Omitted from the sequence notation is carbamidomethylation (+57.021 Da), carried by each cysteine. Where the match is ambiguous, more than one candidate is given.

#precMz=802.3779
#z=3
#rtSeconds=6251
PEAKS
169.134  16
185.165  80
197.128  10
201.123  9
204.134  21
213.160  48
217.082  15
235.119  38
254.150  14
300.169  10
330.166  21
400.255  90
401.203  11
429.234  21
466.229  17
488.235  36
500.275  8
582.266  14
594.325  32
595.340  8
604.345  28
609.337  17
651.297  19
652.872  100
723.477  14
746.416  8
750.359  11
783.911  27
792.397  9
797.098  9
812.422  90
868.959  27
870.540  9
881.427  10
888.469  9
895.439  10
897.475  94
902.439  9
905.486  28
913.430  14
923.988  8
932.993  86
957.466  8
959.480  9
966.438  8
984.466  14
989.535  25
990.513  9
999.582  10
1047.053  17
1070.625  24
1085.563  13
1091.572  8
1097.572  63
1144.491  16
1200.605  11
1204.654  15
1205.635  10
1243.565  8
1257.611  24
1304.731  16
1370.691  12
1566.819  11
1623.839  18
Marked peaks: y4 (488.235), y5 (651.297), y6 (750.359), y7 (913.430), b8 (966.438), y8 (984.466), y9 (1144.491), y10 (1243.565)
First choice: MMKEEIFGPVVCAYVYPDEK 90%
Modified residues: only the fixed ones; Chemical formula: C109H165N23O32S3; Theoretical neutral mass: 2404.1153 Da; Error: -1.4 ppm; Matched intensity: 8%; Bonds covered: 8 of 19; Source protein: Multifunctional fusion protein (NEMVEDRAFT_v1g186547, A7S7A5); Position in protein: 433-452; Taxon: Nematostella vectensis; Measured neutral mass: 2404.112 Da

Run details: Material from Nematostella vectensis was analysed. Protease for the digest: trypsin. Which instrument and fragmentation? Q Exactive and HCD.